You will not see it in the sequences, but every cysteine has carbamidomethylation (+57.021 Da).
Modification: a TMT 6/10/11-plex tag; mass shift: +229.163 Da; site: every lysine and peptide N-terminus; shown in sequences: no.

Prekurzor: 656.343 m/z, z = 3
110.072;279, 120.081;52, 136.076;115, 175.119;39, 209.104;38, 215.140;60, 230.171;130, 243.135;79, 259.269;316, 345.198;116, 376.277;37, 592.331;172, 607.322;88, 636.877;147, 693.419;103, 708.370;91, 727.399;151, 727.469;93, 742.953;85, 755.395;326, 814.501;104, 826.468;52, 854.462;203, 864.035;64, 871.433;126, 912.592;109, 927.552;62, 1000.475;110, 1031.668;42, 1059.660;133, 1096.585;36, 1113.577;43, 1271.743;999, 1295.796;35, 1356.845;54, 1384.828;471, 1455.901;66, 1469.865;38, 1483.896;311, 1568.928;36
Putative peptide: FGTGYVIEYTGEVFR
Match probability: 99%
Other candidates: none close
PTMs: only the fixed ones | Molecular formula: C90[13C]4H136N19[15N]O26 | Explained intensity: 30% | Bonds covered: 8 of 14 | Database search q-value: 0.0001 | Residues whose order the peaks leave open: F1-G4, G11-F14
Assignments:
110.072;279 unknown, 120.081;52 imm F, 136.076;115 imm Y, 175.119;39 y1, 209.104;38 unknown, 215.140;60 unknown, 230.171;130 intact tag, 243.135;79 unknown, 259.269;316 unknown, 345.198;116 unknown, 376.277;37 unknown, 592.331;172 b4, 607.322;88 y5, 636.877;147 unknown, 693.419;103 unknown, 708.370;91 y6, 727.399;151 a5, 727.469;93 unknown, 742.953;85 unknown, 755.395;326 b5, 814.501;104 unknown, 826.468;52 a6, 854.462;203 b6, 864.035;64 unknown, 871.433;126 y7, 912.592;109 unknown, 927.552;62 unknown, 1000.475;110 y8, 1031.668;42 unknown, 1059.660;133 unknown, 1096.585;36 b8, 1113.577;43 unknown, 1271.743;999 unknown, 1295.796;35 unknown, 1356.845;54 unknown, 1384.828;471 unknown, 1455.901;66 unknown, 1469.865;38 unknown, 1483.896;311 unknown, 1568.928;36 unknown

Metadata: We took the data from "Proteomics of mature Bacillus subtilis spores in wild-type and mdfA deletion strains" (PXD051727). Taxonomy: Bacillus subtilis PY79. Conditions of this sample: strain: PY79; material: mature spores; extract: high pH reversed-phase peptide fraction; fraction: 5. The enzyme used for digestion was trypsin. The measurements were made on Orbitrap Fusion.